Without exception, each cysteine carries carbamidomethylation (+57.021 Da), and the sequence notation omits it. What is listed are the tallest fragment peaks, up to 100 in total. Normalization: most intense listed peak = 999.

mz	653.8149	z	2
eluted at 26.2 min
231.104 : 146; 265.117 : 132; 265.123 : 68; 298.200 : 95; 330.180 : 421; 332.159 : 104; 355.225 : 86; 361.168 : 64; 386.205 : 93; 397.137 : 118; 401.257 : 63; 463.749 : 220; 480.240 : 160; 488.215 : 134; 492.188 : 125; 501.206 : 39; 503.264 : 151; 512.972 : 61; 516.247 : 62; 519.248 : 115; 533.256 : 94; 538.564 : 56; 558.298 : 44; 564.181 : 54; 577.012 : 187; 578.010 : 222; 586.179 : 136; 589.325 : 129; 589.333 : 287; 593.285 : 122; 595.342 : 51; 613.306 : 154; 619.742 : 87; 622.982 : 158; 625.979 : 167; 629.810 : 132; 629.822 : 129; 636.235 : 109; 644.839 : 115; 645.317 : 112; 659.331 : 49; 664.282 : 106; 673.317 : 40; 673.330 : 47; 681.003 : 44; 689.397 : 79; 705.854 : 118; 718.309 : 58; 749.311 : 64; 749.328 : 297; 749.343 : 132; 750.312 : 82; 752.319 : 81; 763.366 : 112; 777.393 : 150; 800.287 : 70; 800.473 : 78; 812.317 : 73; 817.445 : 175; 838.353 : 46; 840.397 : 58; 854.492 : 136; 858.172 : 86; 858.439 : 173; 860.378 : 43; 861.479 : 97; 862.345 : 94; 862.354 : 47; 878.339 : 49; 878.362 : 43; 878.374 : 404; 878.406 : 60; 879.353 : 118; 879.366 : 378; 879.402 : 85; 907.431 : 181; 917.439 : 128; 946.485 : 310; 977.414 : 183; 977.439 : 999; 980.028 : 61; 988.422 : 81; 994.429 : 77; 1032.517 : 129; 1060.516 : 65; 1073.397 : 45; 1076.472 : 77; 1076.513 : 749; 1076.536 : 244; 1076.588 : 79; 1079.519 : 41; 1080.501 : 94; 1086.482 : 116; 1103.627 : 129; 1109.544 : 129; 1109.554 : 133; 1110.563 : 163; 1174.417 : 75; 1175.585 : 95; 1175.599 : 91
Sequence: MVVVEDTEEQK
ID confidence: 0.99
Modifications: none
Molecular formula: C54H91N13O22S
Matched intensity: 25%
Backbone bonds with an ion: 7 of 10
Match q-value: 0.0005
Species: Candidatus Lokiarchaeum
Residues the ladder does not order: E8-K11
Fragment annotation: y4 533.256, y6 749.328, y7 878.374, y8 977.439, y9 1076.513, y10 1175.585, b3 330.180, b5 558.298, b6 673.317, y3-H2O 386.205, y7-H2O 860.378

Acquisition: Sample source (organism): Candidatus Lokiarchaeum ossiferum. Conditions of this sample: material: formaldehyde-crosslinked cell lysate; treatment: anti-Lokiactin antibody pull-down; extract: immunoprecipitation, on-bead digest. Proteins were digested with trypsin. The data come from timsTOF HT.